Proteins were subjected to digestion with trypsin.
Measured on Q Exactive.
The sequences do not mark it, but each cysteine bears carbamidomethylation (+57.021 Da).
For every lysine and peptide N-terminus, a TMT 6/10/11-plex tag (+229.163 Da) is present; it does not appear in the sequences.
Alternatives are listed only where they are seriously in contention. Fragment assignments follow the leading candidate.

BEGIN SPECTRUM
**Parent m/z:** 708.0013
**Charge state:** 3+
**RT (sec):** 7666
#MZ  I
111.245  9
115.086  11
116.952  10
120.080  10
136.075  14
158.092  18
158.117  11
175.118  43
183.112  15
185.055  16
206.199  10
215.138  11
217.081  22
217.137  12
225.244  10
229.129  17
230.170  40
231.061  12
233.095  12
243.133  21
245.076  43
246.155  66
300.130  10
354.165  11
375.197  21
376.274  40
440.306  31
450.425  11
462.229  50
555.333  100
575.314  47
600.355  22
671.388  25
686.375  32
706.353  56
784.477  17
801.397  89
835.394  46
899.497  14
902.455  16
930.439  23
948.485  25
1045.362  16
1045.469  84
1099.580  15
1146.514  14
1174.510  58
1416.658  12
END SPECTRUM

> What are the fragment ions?
y1-NH3	158.092
y1	175.118
EL-CO internal	215.138
SE internal	217.081
y2-NH3	229.129
whole tag	230.170
EL internal	243.133
DE internal	245.076
y2	246.155
y3	375.197
b2	440.306
y4	462.229
b3	555.333
y5	575.314
b4	686.375
y6	706.353
b5	801.397
y7	835.394
b6	930.439
y8	948.485
b7	1045.469
a8	1146.514
b8	1174.510

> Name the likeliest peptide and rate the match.
1. PIDMDEDELEMLSEAR 0.99

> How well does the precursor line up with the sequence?
Computed m/z 708.0009, giving +0.6 ppm error.

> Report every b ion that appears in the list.
b2, b3, b4, b5, b6, b7 and b8.

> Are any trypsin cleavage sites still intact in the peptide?
The peptide contains none.